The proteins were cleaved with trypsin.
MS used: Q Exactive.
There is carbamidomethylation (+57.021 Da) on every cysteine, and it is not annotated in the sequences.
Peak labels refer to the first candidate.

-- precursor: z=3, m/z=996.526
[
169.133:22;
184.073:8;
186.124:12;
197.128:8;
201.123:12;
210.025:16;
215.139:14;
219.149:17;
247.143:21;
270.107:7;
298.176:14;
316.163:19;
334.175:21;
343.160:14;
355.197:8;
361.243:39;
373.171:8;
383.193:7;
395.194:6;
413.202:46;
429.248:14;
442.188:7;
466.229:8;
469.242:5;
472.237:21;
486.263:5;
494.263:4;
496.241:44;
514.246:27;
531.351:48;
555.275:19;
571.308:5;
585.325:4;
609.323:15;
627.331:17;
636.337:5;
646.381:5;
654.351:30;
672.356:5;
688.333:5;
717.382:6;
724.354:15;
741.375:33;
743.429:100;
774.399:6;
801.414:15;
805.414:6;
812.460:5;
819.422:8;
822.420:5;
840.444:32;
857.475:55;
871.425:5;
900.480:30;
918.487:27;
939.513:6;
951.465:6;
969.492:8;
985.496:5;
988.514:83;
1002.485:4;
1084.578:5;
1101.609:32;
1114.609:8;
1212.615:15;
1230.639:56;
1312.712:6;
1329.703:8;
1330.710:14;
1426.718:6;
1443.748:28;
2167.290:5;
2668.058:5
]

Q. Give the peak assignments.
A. 169.133: internal-VP-CO, 197.128: internal-VP, 201.123: internal-SL, 215.139: internal-TI, 219.149: a2, 247.143: b2, 270.107: internal-PDG, 298.176: internal-PVT, 316.163: b3-H2O, 334.175: b3, 343.160: internal-NVE, 361.243: y3, 373.171: internal-LN(+0.98)SG, 383.193: internal-PDGI, 413.202: internal-PVTD, 429.248: y8++, 531.351: y5, 627.331: internal-PVTDTI, 646.381: y6, 688.333: b7-H2O, 743.429: y7, 801.414: b8-H2O, 819.422: b8, 840.444: y8-NH3, 857.475: y8, 900.480: b9-H2O, 918.487: b9, 988.514: y9, 1084.578: y10-NH3, 1101.609: y10, 1114.609: b11, 1212.615: y11-H2O, 1230.639: y11, 1329.703: y12, 1330.710: b13, 1426.718: y13-NH3, 1443.748: y13

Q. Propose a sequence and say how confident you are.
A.
#1 VFSLN(+0.98)SGLVPVTDTINVEIMNPDGITLK | highly likely, 95%